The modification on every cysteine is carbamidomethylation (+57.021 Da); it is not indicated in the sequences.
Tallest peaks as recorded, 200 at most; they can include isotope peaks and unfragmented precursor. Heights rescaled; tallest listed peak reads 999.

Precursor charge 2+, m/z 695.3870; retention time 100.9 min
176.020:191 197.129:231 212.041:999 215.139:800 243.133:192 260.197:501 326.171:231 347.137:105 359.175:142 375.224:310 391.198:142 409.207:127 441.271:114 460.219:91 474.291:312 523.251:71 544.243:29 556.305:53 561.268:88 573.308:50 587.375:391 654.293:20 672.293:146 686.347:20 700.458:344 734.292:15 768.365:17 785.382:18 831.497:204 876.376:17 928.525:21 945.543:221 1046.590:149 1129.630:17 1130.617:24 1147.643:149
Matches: {"ELTTNMIIVDLK": "possible, 50%", "ELTTNMILVDLK": "possible, 50%"}
Mass alone cannot separate the I and L versions.
Neutral mass: 1388.759 Da
Assignments, assuming the first: 215.139: a2 | 260.197: y2 | 587.375: y5 | 700.458: y6 | 474.291: y4 | 375.224: y3 | 326.171: b3-H2O | 945.543: y8 | 831.497: y7 | 243.133: b2 | 1147.643: y10 | 1046.590: y9 | 359.175: int. NMI | 441.271: int. IIVD | 347.137: int. TNM | 460.219: int. TNMI | 1130.617: y10-NH3 | 928.525: y8-NH3 | 785.382: b7-H2O | 1129.630: y10-H2O

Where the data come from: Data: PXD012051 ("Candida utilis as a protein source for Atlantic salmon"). Derived from Salmo salar. Protease for the digest: trypsin. The data come from Q Exactive.